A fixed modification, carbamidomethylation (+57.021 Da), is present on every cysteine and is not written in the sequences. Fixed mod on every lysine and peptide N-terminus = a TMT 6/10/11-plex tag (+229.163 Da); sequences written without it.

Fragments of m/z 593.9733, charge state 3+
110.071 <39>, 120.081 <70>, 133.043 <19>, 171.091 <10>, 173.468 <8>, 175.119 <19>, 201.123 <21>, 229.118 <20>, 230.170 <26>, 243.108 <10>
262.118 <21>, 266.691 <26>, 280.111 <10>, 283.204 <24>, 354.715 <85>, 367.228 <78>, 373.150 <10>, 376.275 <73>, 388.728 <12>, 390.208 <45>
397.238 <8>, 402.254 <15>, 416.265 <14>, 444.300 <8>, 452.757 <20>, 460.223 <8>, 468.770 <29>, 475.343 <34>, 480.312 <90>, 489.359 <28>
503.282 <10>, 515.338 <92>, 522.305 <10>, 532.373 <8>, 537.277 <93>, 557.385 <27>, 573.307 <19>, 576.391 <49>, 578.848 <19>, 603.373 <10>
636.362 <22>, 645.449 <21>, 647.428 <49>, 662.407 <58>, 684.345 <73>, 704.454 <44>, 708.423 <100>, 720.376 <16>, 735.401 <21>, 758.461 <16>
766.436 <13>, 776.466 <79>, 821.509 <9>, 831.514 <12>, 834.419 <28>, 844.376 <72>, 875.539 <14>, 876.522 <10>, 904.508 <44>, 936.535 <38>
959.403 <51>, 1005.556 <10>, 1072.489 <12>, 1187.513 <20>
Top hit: HLIDLDCFFSQR, 0.99
Modified residues: only the fixed ones; Molecular formula: C77[13C]4H123N20[15N]O22S; Calculated monoisotopic mass: 1778.8977 Da; Error: +0.2 ppm; Intensity explained: 50%; Cleavages seen: 10 of 11; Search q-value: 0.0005; Source protein: Putative cap-binding protein (CTHT_0061970, G0SE05); Position in protein: 360-371; Organism: Chaetomium thermophilum; Residues the ladder does not order: S10-Q11
Labelled peaks: [(110.07, "imm H"), (120.08, "imm F"), (133.04, "imm C(cam)"), (175.12, "y1"), (201.12, "internal-ID-CO"), (229.12, "internal-ID"), (230.17, "intact tag"), (354.72, "b4(2+)"), (367.23, "b1"), (390.21, "y3"), (402.25, "b5-H2O(2+)"), (468.77, "b6(2+)"), (480.31, "b2"), (537.28, "y4"), (684.35, "y5"), (708.42, "b4"), (821.51, "b5"), (844.38, "y6"), (936.54, "b6"), (959.40, "y7"), (1072.49, "y8"), (1187.51, "y9")]

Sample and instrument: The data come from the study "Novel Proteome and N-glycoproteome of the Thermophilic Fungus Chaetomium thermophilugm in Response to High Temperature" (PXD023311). Source species: Thermochaetoides thermophila. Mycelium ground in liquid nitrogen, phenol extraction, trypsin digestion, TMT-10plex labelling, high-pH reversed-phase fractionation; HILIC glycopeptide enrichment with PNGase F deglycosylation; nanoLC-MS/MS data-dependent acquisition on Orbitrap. Conditions of this sample: strain: CGMCC 3.17990; material: mycelium; medium: CCM medium; time: 3 days growth; temperature: 30, 50 and 55 °C mixed in one TMT set; fraction: 16. Cleaved with trypsin. The instrument in this experiment was Q Exactive Plus; ions were fragmented by HCD.